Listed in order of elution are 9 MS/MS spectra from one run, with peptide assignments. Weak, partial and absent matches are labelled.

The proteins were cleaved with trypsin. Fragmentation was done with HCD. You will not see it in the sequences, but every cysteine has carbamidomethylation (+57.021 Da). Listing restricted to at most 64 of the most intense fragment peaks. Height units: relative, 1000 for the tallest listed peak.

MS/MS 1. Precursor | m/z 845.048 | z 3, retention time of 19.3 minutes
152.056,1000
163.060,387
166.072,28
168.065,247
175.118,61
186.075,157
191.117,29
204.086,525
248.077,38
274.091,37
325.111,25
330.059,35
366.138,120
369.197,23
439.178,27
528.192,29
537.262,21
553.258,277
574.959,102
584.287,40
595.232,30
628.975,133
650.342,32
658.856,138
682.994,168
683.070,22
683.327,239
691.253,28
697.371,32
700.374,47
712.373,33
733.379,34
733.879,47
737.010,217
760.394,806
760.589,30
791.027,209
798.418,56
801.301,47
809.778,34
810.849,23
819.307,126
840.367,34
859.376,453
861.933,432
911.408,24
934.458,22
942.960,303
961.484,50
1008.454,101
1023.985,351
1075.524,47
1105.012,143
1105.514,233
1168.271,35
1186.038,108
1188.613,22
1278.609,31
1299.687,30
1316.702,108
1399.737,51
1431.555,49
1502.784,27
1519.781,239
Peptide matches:
#1 KLN[+1216.4229]YTLSQGHR (probable)
Share of listed intensity explained: 58%
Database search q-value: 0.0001
Matched peaks:
mz,ion
175.118,y1 +R
369.197,y3 +GH
584.287,y5 +SQ
697.371,y6 +L
798.418,y7 +T
961.484,y8 +Y
1075.524,y9 +N
1188.613,y10 +L
168.065,oxonium HexNAc-2H2O
186.075,oxonium HexNAc-H2O
204.086,oxonium HexNAc
366.138,oxonium HexHexNAc
528.192,oxonium Hex2HexNAc
574.959,Y2+++
628.975,Y3+++
658.856,Y0++
682.994,Y4+++
737.010,Y5+++
760.394,Y1++
861.933,Y2++
942.960,Y3++
1023.985,Y4++
1105.012,Y5++
1316.702,Y0
1519.781,Y1
683.327,Y4+++ M+1
1105.514,Y5++ M+1

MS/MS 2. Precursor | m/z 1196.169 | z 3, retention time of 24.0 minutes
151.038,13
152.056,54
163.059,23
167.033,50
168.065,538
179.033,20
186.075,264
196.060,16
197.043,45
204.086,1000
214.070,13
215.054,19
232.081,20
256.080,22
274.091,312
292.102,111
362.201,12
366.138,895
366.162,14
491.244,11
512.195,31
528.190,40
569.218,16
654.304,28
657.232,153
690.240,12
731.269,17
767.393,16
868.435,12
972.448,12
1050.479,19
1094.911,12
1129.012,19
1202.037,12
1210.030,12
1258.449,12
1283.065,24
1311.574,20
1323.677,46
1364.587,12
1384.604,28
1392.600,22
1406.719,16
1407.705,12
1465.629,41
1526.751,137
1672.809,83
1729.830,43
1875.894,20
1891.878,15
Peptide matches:
#1 IVN[+2262.8143]ETLYENTK (probable)
Share of listed intensity explained: 86%
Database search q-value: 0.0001
Matched peaks:
mz,ion
362.201,y3 +NTK
491.244,y4 +E
654.304,y5 +Y
767.393,y6 +L
868.435,y7 +T
168.065,oxonium HexNAc-2H2O
186.075,oxonium HexNAc-H2O
204.086,oxonium HexNAc
274.091,oxonium NeuAc-H2O
292.102,oxonium NeuAc
366.138,oxonium HexHexNAc
512.195,oxonium HexHexNAcFuc
528.190,oxonium Hex2HexNAc
657.232,oxonium HexHexNAcNeuAc
1323.677,Y0
1526.751,Y1
1672.809,Y1+Fuc
1729.830,Y2
1875.894,Y2+Fuc
1891.878,Y3

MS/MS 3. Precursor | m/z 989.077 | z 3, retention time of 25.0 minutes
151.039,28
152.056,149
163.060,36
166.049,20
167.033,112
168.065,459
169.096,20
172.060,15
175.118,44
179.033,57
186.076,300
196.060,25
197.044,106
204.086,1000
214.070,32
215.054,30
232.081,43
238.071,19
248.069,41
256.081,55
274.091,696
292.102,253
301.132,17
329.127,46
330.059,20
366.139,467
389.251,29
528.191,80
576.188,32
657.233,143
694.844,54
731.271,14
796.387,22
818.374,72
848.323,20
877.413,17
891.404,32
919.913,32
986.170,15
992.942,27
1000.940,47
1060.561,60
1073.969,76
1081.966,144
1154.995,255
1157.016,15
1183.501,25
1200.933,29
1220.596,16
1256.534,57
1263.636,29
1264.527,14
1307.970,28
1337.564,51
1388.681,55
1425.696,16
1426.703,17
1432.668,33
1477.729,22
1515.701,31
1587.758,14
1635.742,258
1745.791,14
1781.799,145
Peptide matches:
#1 SCPACPGSN[+1532.5499]ITIR (probable)
Share of listed intensity explained: 72%
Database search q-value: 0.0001
Matched peaks:
mz,ion
175.118,y1 +R
389.251,y3 +TI
248.069,b2 +SC
576.188,b5 +PAC
168.065,oxonium HexNAc-2H2O
186.076,oxonium HexNAc-H2O
204.086,oxonium HexNAc
274.091,oxonium NeuAc-H2O
292.102,oxonium NeuAc
366.139,oxonium HexHexNAc
528.191,oxonium Hex2HexNAc
657.233,oxonium HexHexNAcNeuAc
818.374,Y1++
891.404,Y1+Fuc++
919.913,Y2++
992.942,Y2+Fuc++
1000.940,Y3++
1081.966,Y4++
1432.668,Y0
1635.742,Y1
1781.799,Y1+Fuc
169.096,PA internal
329.127,CPA internal

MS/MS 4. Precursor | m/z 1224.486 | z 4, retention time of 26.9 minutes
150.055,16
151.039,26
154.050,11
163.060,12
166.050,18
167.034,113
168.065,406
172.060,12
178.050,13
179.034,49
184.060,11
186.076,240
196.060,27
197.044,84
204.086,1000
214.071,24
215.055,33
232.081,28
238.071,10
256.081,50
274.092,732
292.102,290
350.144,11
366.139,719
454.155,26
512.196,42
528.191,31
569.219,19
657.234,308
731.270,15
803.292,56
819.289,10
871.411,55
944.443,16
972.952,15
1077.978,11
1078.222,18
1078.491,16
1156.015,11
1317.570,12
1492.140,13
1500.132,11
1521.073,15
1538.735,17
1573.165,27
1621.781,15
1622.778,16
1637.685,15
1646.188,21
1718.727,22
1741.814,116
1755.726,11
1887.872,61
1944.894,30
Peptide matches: unknown

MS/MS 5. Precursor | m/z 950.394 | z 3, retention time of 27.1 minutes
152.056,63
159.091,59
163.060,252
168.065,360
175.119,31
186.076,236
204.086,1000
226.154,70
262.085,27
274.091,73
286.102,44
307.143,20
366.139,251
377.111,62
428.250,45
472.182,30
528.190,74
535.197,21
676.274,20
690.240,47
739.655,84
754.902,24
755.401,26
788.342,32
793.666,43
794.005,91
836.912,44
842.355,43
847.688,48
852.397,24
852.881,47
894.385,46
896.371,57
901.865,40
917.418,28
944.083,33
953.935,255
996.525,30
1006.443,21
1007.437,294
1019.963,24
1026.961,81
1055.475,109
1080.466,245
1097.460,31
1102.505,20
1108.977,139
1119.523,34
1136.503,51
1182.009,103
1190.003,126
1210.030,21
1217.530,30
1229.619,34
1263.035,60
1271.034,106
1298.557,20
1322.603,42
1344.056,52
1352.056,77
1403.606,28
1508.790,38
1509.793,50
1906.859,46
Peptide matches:
#1 TCDWLPKPNMSASCK carrying about 1054 Da of N-glycan of unsettled composition (probable)
Matched peaks:
mz,ion
307.143,y2 +CK
894.385,y8
1119.523,y10 +PK
262.085,b2 +TC
377.111,b3 +D
676.274,b5 +WL
1102.505,y10-NH3
168.065,oxonium HexNAc-2H2O
186.076,oxonium HexNAc-H2O
204.086,oxonium HexNAc
366.139,oxonium HexHexNAc
528.190,oxonium Hex2HexNAc
788.342,Y3+++
842.355,Y4+++
896.371,Y5+++
1182.009,Y3++
1263.035,Y4++
1344.056,Y5++
226.154,PK internal
159.091,immonium W

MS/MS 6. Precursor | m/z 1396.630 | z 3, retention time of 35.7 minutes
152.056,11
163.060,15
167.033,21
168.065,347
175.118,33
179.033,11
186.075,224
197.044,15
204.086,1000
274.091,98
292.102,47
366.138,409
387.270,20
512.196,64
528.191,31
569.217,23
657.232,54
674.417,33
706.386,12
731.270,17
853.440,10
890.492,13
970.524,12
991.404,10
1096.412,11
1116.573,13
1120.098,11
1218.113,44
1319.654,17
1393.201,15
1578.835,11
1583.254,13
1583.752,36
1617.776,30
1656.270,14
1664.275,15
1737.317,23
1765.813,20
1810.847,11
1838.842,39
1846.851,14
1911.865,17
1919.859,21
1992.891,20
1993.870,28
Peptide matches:
#1 LDAPTNLQFVNETDSTVLVR, glycosylated (about 1956 Da of glycan, composition uncertain) (probable)
Matched peaks:
mz,ion
175.118,y1 +R
387.270,y3 +LV
674.417,y6 +STV
890.492,y8 +TD
853.440,b8
168.065,oxonium HexNAc-2H2O
186.075,oxonium HexNAc-H2O
204.086,oxonium HexNAc
366.138,oxonium HexHexNAc
512.196,oxonium HexHexNAcFuc
528.191,oxonium Hex2HexNAc
1218.113,Y1++
1319.654,Y2++

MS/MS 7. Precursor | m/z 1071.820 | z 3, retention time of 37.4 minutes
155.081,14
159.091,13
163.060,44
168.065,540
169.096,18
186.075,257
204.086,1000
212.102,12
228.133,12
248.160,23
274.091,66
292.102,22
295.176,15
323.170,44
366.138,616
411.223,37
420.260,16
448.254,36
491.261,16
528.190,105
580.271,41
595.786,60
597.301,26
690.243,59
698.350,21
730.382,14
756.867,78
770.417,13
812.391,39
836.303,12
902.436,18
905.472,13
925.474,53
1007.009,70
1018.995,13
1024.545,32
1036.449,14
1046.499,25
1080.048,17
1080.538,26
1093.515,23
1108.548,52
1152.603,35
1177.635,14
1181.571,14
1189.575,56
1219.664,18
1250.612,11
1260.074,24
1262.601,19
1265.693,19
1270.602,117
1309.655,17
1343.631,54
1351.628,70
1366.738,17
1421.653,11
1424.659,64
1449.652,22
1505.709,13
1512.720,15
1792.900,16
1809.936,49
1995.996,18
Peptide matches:
#1 LNDTTLQVLNTWYTK carrying about 1404 Da of N-glycan of unsettled composition (probable)
Matched peaks:
mz,ion
248.160,y2 +TK
411.223,y3 +Y
597.301,y4 +W
698.350,y5 +T
812.391,y6 +N
925.474,y7 +L
1024.545,y8 +V
1152.603,y9 +Q
1265.693,y10 +L
1366.738,y11 +T
228.133,b2 +LN
580.271,y4-NH3
168.065,oxonium HexNAc-2H2O
186.075,oxonium HexNAc-H2O
204.086,oxonium HexNAc
366.138,oxonium HexHexNAc
528.190,oxonium Hex2HexNAc
905.472,Y0++
1007.009,Y1++
1080.048,Y1+Fuc++
1108.548,Y2++
1181.571,Y2+Fuc++
1189.575,Y3++
1270.602,Y4++
1351.628,Y5++
1809.936,Y0
159.091,immonium W

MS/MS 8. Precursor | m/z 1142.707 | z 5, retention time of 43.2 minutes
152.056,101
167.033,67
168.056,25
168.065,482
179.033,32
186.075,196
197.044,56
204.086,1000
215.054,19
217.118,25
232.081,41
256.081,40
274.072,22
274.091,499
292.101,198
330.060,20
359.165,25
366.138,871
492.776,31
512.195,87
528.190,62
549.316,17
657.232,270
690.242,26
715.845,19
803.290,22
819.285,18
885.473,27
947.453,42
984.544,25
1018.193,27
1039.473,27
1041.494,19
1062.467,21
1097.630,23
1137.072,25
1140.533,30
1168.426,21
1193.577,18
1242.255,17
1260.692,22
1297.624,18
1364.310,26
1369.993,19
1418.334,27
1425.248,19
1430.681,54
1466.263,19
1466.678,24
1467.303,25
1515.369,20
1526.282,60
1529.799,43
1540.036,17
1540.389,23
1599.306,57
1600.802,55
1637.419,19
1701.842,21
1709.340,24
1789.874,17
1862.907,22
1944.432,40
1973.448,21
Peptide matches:
#1 RSDSVILNVLYGPDAPTISPLNTSYR with an N-glycan of about 2861 Da, composition not settled (probable)
Matched peaks:
mz,ion
359.165,b3 +RSD
885.473,b8
984.544,b9 +V
492.776,b9++
1097.630,b10 +L
549.316,b10++
1260.692,b11 +Y
1529.799,b14 +GPD
168.065,oxonium HexNAc-2H2O
186.075,oxonium HexNAc-H2O
204.086,oxonium HexNAc
274.091,oxonium NeuAc-H2O
292.101,oxonium NeuAc
366.138,oxonium HexHexNAc
528.190,oxonium Hex2HexNAc
657.232,oxonium HexHexNAcNeuAc
1193.577,Y4+++
1526.282,Y1++
1789.874,Y4++

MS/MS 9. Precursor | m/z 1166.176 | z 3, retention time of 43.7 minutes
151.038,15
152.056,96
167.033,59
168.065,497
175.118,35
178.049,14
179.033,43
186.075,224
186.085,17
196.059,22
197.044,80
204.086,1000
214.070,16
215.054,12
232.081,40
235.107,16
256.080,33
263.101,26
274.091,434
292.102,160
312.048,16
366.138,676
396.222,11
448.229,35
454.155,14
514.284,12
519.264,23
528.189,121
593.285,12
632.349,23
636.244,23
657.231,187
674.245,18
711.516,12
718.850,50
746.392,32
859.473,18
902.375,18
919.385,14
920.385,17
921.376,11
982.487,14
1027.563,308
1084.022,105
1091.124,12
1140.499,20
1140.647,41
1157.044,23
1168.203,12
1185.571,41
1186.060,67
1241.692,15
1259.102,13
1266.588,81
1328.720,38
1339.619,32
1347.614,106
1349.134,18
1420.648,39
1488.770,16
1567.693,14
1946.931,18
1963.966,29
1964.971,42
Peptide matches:
#1 DFVN[+1532.5499]CSTLPALNLASWR (probable)
Share of listed intensity explained: 84%
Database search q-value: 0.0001
Matched peaks:
mz,ion
175.118,y1 +R
448.229,y3 +SW
519.264,y4 +A
632.349,y5 +L
746.392,y6 +N
859.473,y7 +L
1027.563,y9 +PA
514.284,y9++
1140.647,y10 +L
1241.692,y11 +T
1328.720,y12 +S
263.101,b2 +DF
636.244,b5 +VNC
919.385,b8-H2O
920.385,b8-NH3
235.107,a2
168.065,oxonium HexNAc-2H2O
186.075,oxonium HexNAc-H2O
204.086,oxonium HexNAc
274.091,oxonium NeuAc-H2O
292.102,oxonium NeuAc
366.138,oxonium HexHexNAc
528.189,oxonium Hex2HexNAc
657.231,oxonium HexHexNAcNeuAc
982.487,Y0++
1084.022,Y1++
1157.044,Y1+Fuc++
1185.571,Y2++
1266.588,Y3++
1347.614,Y4++
1963.966,Y0
396.222,PALN internal
1964.971,Y0 M+1